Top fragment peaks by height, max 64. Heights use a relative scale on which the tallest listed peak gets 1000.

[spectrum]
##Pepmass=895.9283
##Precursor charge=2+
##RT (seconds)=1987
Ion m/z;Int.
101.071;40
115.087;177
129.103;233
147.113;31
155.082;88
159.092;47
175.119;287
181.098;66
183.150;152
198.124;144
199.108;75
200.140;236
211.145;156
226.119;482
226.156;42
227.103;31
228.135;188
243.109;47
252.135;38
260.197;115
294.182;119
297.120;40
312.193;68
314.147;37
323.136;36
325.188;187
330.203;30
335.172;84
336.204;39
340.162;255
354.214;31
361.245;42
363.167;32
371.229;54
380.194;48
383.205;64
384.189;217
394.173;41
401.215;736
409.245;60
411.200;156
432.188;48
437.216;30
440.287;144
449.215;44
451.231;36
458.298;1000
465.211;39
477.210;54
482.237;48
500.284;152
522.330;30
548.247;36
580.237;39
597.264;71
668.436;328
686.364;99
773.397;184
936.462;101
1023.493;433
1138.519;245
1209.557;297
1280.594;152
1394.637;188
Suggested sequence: (carb)-KPQNAADSYSWVPER (very strong, 99%)
Modified residues: carbamylation on the N-terminus
Elemental formula: C78H115N23O26
Error: +2.1 ppm
Share of listed intensity explained: 44%
Bond coverage: 11 of 14
From protein: Complement component C1q receptor (CD93, Q9NPY3)
Residues: 620-634
Taxon: Homo sapiens
Precursor neutral mass: 1789.842 Da
Order not shown by the fragments: K1-Q3, P13-E14
Fragment annotation: y1 = 175.12 | y3 = 401.22 | y4 = 500.28 | y5 = 686.36 | y6 = 773.40 | y7 = 936.46 | y8 = 1023.49 | y9 = 1138.52 | y10 = 1209.56 | y11 = 1280.59 | y12 = 1394.64 | y3-H2O = 383.21 | y3-NH3 = 384.19 | b2-NH3 = 252.14 | b3-NH3 = 380.19 | internal-QNA = 314.15 | internal-PQN = 340.16 | internal-PQNA = 411.20 | internal-PQNAA = 482.24 | internal-PQNAAD = 597.26 | immonium Q = 101.07 | immonium W = 159.09

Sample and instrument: The sample derives from Homo sapiens. Conditions of this sample: clinical group: histologically normal; time: adult; material: monocytes; extract: basic reversed-phase peptide fractionation; method: basic reversed-phase fractionation, LTQ Orbitrap Velos; fraction: 17. The digesting enzyme was trypsin. Dissociation method: HCD.